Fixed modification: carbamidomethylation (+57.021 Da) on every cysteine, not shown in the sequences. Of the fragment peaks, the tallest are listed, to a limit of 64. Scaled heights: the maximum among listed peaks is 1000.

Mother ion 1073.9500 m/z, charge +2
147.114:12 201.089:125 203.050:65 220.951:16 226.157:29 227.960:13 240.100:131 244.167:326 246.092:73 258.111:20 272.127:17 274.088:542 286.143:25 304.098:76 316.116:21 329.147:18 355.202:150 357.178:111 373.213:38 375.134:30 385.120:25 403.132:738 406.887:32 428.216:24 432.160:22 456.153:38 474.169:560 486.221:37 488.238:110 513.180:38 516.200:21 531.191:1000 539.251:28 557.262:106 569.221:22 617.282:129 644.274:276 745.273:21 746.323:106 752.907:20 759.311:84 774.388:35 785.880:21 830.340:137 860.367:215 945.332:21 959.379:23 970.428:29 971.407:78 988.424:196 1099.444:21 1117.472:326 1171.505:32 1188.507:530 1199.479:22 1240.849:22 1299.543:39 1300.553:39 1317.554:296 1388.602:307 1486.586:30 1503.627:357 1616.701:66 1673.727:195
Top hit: [Acetyl]-CAEAGLDAEAEQNEEDEPK, almost certain
PTMs: acetylation on the N-terminus; Elemental formula: C85H131N23O40S; Backbone bonds with an ion: 18 of 18; From protein: G protein-activated inward rectifier potassium channel 4 (KCNJ5, P48544); Protein positions: 389-407; Protein's organism: Homo sapiens; Order not fixed by the main ion series: none
Marked peaks: b5 at 531.191, b3 at 403.132, b4 at 474.169, b2 at 274.088, y10 at 1188.507, y13 at 1503.627, y9 at 1117.472, y2 at 244.167, y12 at 1388.602, y11 at 1317.554, b6 at 644.274, y7 at 860.367, y8 at 988.424, y15 at 1673.727, y3-H2O at 355.202, b8 at 830.340, int(EQ-H2O) at 240.100, y5 at 617.282, int(AE) at 201.089, int(AGLD) at 357.178, y4 at 488.238, y6 at 746.323, b7 at 759.311, y8-NH3 at 971.407, a2 at 246.092, y14 at 1616.701, b1 at 203.050, y11-H2O iso1 at 1300.553, y11-H2O at 1299.543, y3 at 373.213, b4-H2O at 456.153, b5-H2O at 513.180, y13-NH3 at 1486.586, a3 at 375.134, y8-H2O at 970.428, y2-H2O at 226.157, int(GLD) at 286.143, b3-H2O at 385.120, b9 at 959.379, int(DAE) at 316.116, int(EQ) at 258.111, int(AEQ) at 329.147, int(AEA) at 272.127, y1 at 147.114

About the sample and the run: The material is from Homo sapiens. Fragmented by HCD.